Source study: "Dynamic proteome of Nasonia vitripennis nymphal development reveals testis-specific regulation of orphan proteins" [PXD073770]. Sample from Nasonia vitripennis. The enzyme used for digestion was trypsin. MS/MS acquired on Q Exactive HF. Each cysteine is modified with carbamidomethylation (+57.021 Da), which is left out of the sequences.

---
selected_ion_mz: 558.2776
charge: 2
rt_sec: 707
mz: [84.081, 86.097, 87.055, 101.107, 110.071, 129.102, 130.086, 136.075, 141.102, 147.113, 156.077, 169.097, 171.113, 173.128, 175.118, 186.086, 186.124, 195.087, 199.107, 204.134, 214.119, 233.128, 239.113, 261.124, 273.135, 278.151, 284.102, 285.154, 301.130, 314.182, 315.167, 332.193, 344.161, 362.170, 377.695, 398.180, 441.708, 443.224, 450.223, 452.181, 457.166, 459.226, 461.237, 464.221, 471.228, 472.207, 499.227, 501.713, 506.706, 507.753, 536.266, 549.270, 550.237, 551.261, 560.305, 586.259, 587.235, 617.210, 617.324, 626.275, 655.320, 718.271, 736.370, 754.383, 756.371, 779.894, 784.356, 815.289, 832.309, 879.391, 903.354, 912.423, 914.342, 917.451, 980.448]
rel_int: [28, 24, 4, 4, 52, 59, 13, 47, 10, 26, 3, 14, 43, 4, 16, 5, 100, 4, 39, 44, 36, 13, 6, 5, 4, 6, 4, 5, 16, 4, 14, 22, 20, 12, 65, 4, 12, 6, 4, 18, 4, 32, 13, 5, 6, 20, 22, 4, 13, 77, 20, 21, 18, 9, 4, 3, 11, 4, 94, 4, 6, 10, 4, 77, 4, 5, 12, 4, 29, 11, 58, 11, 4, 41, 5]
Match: TPYHGVEQGK (99%)
Calculated mass: 1114.5407 Da | Precursor error: -0.1 ppm | Bonds covered: 9 of 9 | Stretches of unproven order: none
Fragment assignments:
y(1): 147.113
y(2): 204.134
y(3): 332.193
y(4): 461.237
y(5): 560.305
y(6): 617.324
y(7): 754.383
y(7)^2: 377.695
y(8): 917.451
y(8)^2: 459.226
y(9)^2: 507.753
b(2): 199.107
b(3): 362.170
b(4): 499.227
b(6): 655.320
b(7): 784.356
b(8): 912.423
y(1)-H2O: 129.102
y(1)-NH3: 130.086
y(2)-H2O: 186.124
y(3)-H2O: 314.182
y(3)-NH3: 315.167
y(4)-H2O: 443.224
y(7)-H2O: 736.370
y(8)-H2O^2: 450.223
b(3)-H2O: 344.161
a(2): 171.113
a(7): 756.371
precursor-H2O^2: 549.270
internal QG: 186.086
internal HG: 195.087
internal PY-CO: 233.128
internal PY: 261.124
internal YH-CO: 273.135
internal YH: 301.130
internal PYH: 398.180
imm K-NH3: 84.081
imm K: 101.107
imm H: 110.071
imm Y: 136.075